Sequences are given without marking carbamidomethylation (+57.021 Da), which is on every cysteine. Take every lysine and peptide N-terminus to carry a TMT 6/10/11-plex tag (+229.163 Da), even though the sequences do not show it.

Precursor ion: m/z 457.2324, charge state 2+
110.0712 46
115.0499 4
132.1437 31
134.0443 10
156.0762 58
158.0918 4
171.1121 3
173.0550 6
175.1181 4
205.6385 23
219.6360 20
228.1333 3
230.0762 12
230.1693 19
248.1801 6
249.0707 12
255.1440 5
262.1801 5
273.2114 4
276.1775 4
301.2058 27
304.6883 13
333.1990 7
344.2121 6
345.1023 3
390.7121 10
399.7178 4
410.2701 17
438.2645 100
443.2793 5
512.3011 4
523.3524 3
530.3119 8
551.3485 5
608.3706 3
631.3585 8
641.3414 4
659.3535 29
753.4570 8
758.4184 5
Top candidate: AHIGGDD
Confidence: near certain
Error: -0.2 ppm
Cleavages seen: 6 of 6
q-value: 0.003
Observed mass: 912.450 Da
Specificity: one end was not made by the enzyme
Order not shown by the fragments: none
Fragment matches:
mz,ion
438.2645,b2+
110.0712,imm H
301.2058,b1+
230.1693,cleaved tag
410.2701,a2+
304.6883,b4++
230.0762,GGD internal
249.0707,y2+
390.7121,b6++
134.0443,y1+
333.1990,b5++
173.0550,GD internal
551.3485,b3+
115.0499,GG internal
273.2114,a1+
345.1023,y4-H2O+
608.3706,b4+
523.3524,a3+
171.1121,IG internal
228.1333,IGG internal

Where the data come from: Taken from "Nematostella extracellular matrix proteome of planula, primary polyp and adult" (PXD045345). The sample originates from Nematostella vectensis. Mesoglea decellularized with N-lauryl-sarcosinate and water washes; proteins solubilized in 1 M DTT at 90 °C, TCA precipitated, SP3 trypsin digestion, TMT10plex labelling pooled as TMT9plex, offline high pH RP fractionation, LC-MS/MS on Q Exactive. Conditions of this sample: material: decellularized mesoglea (extracellular matrix). For digestion, trypsin was used. The experiment used Q Exactive as its mass spectrometer.